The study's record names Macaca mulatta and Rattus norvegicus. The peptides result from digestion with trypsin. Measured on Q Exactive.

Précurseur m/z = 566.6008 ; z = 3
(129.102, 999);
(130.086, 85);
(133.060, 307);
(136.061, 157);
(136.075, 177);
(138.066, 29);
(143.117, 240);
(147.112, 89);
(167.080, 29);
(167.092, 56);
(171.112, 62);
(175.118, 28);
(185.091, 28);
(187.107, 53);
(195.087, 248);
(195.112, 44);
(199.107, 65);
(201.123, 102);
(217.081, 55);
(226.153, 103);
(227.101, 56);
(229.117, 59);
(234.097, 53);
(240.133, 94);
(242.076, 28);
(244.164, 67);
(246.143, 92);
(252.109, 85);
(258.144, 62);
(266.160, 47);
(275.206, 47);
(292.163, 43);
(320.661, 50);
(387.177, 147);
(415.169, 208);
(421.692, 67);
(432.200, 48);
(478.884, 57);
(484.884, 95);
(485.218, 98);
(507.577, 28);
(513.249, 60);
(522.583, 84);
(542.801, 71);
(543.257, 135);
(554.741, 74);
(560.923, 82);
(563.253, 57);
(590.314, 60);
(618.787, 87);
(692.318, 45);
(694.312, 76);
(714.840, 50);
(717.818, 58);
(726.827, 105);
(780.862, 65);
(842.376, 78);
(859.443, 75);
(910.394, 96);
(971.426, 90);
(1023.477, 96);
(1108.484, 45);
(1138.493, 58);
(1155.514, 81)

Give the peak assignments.
133.06 y1 +N | 246.14 y2 +L | 590.31 y5 +KTD | 1155.51 y10 | 780.86 y14(2+) | 195.09 b2 +HG | 252.11 b3 +G | 415.17 b4 +Y | 543.26 b5 +K | 320.66 b6(2+) +P | 842.38 b8 +SD | 421.69 b8(2+) | 971.43 b9 +E | 1108.48 b10 +H | 554.74 b10(2+) | 618.79 b11(2+) +K | 726.83 b13(2+) +TD | 229.12 y2-NH3 | 1138.49 y10-NH3 | 714.84 y12-H2O(2+) | 234.10 b3-H2O | 717.82 b13-H2O(2+) | 167.09 a2 | 387.18 a4 | 560.92 prec-NH3(3+) | 694.31 int(PSDEHK) | 136.08 imm. Y

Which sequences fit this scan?
HGGYKPSDEHKTDLN
P(correct): 99%
Lower-ranked matches: none found

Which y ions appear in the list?
y1, y2, y5, y10 and y14.

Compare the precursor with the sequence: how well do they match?
A theoretical m/z of 566.6008 puts the error at 0.0 ppm.

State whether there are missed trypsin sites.
Missed sites: 1, after K11.

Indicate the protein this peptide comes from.
Creatine kinase B-type (CKB, A0A5F8ARU4, Macaca mulatta), residues 97 to 111.